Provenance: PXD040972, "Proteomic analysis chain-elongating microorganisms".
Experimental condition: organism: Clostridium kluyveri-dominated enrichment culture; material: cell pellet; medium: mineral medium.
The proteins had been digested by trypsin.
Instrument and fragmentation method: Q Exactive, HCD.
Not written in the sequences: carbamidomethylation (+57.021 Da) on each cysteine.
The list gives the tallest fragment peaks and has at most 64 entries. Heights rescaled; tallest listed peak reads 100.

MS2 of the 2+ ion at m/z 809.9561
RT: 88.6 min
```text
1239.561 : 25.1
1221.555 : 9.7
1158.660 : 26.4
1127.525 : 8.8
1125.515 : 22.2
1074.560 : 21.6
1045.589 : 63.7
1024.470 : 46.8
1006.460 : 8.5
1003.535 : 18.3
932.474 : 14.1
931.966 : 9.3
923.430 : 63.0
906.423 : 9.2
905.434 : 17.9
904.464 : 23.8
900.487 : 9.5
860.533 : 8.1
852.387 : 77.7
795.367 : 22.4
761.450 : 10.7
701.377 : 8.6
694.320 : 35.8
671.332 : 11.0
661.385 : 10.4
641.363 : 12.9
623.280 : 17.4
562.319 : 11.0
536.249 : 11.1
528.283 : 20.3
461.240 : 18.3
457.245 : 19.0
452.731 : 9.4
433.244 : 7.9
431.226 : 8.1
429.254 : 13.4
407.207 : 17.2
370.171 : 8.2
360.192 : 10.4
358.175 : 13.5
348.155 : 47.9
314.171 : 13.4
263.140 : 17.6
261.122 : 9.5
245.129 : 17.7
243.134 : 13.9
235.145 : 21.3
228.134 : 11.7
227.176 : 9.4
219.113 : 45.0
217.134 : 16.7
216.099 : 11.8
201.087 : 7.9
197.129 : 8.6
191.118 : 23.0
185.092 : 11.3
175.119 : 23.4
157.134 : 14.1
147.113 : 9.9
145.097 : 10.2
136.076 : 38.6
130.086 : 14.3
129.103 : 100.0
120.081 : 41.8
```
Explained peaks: 120.081 -> immonium F; 129.103 -> y1-H2O; 130.086 -> y1-NH3; 147.113 -> y1; 191.118 -> a2; 219.113 -> b2; 314.171 -> internal AEL; 348.155 -> b3; 433.244 -> a4; 461.240 -> b4; 562.319 -> y5; 661.385 -> y6; 1045.589 -> y10; 1158.660 -> y11
Peptide matches:
#1 FAELLGEVVVADTKK (prob. 99%)
Bond coverage: 7 of 14; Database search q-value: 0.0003; Order taken from the database: F1-A2, G6-V9, A11-K14